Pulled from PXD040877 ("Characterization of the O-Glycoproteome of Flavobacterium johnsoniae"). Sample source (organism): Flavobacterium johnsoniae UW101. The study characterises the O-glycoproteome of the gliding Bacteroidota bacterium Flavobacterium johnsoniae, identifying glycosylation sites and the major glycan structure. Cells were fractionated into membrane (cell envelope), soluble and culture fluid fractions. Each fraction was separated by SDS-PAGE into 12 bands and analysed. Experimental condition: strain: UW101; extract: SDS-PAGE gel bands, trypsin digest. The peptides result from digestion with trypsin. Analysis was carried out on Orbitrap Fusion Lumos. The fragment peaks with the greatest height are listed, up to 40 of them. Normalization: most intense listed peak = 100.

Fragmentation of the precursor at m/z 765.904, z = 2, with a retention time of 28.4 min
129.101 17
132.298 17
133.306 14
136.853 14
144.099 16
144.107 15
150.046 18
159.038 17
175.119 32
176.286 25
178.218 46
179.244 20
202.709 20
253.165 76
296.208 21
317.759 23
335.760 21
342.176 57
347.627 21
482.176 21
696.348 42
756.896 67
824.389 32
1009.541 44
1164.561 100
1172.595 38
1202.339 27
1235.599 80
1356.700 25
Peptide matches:
* (+26.02)-LRAPGSVGASSYPSR [80%]
Ions assigned: 175.119: y1+, 296.208: b2+, 342.176: y3-NH3+, 696.348: y14++, 756.896: precursor-H2O++, 824.389: y8+, 1009.541: b11+, 1164.561: y12+, 1172.595: b12+, 1235.599: y13+, 1356.700: b14+